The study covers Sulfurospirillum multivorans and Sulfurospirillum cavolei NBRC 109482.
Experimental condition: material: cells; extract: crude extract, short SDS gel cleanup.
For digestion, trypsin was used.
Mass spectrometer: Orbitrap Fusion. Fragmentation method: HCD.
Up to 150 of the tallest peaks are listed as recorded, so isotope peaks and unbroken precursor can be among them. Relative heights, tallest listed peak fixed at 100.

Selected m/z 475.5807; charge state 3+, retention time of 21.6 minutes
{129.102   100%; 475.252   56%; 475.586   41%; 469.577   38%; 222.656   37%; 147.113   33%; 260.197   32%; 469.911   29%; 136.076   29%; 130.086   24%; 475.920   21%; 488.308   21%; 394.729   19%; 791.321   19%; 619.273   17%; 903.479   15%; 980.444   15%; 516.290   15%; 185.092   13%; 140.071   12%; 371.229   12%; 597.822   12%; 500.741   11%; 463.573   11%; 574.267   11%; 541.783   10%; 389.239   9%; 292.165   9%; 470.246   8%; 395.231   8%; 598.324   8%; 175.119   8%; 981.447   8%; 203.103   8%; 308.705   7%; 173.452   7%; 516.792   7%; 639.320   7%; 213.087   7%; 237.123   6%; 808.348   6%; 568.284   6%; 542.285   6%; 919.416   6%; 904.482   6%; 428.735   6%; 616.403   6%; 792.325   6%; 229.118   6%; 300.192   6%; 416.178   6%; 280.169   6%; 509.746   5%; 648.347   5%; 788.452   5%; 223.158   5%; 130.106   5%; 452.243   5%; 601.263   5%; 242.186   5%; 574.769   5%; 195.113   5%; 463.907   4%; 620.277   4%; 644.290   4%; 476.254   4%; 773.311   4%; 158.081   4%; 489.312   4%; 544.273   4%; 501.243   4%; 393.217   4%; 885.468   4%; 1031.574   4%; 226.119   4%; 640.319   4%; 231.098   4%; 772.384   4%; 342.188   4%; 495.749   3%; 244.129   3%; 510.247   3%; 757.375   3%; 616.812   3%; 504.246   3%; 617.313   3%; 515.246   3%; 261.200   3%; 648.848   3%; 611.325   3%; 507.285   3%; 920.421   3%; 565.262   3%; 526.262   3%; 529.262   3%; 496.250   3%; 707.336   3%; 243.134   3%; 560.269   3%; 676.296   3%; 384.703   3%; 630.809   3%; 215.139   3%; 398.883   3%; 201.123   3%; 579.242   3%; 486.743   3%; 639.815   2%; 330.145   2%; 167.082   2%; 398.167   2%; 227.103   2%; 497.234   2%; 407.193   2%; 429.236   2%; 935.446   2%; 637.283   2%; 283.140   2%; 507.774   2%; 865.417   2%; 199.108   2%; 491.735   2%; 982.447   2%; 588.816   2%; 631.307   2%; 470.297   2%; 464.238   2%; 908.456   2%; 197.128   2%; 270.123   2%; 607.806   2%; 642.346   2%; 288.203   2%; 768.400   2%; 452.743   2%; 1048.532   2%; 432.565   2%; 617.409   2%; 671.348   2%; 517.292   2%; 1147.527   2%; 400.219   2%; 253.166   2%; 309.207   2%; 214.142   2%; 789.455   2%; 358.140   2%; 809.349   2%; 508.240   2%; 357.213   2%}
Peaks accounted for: 129.102 -> y(1)-H2O, 469.577 -> parent-H2O^3, 147.113 -> y(1), 260.197 -> y(2), 469.911 -> parent-H2O^3 M+1, 136.076 -> immonium Y, 130.086 -> y(1)-NH3, 488.308 -> y(4), 394.729 -> y(7)^2, 791.321 -> b(7)-H2O, 619.273 -> b(5)-H2O, 903.479 -> y(8), 516.290 -> y(9)^2, 371.229 -> y(3)-H2O, 597.822 -> y(10)^2, 574.267 -> b(10)-H2O^2, 389.239 -> y(3), 292.165 -> int. YK, 470.246 -> parent-H2O^3 M+2, 395.231 -> y(7)^2 M+1, 598.324 -> y(10)^2 M+1, 203.103 -> a(2), 308.705 -> y(5)^2, 516.792 -> y(9)^2 M+1, 213.087 -> b(2)-H2O, 919.416 -> b(8)-H2O, 904.482 -> y(8) M+1, 616.403 -> y(5), 792.325 -> b(7)-H2O M+1, 229.118 -> int. VE, 300.192 -> y(5)-NH3^2, 416.178 -> int. KDGD, 509.746 -> b(9)-H2O^2, 648.347 -> y(11)^2, 788.452 -> y(7), 130.106 -> y(1)-H2O M+1, 452.243 -> y(8)^2, 242.186 -> y(2)-H2O, 574.769 -> b(10)-H2O^2 M+1, 620.277 -> b(5)-H2O M+1, 489.312 -> y(4) M+1, 885.468 -> y(8)-H2O, 1031.574 -> y(9), 231.098 -> b(2), 244.129 -> int. KD, 510.247 -> b(9)-H2O^2 M+1, 504.246 -> b(4)-H2O, 261.200 -> y(2) M+1, 648.848 -> y(11)^2 M+1, 507.285 -> y(9)-H2O^2, 920.421 -> b(8)-H2O M+1, 243.134 -> int. EL, 676.296 -> b(6)-H2O, 630.809 -> b(11)-H2O^2, 215.139 -> int. EL-CO, 398.883 -> y(10)^3, 201.123 -> int. VE-CO, 407.193 -> int. YKD, 637.283 -> b(5), 507.774 -> y(9)-NH3^2, 588.816 -> y(10)-H2O^2, 631.307 -> b(11)-H2O^2 M+1, 470.297 -> y(4)-H2O, 452.743 -> y(8)^2 M+1, 432.565 -> y(11)^3, 617.409 -> y(5) M+1, 517.292 -> y(9)^2 M+2, 1147.527 -> b(10)-H2O, 400.219 -> int. GDKV, 309.207 -> y(5)^2 M+1, 789.455 -> y(7) M+1, 508.240 -> int. TYKD, 357.213 -> y(6)-H2O^2
Assignment: ETYKDGDKVELK (almost certain)
Mods: none
Chemical formula: C62H101N15O23
Calculated monoisotopic mass: 1423.7195 Da
Precursor error: +0.6 ppm
Explained intensity: 59%
Bonds covered: 10 of 11
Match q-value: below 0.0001
Taxon: Sulfurospirillum multivorans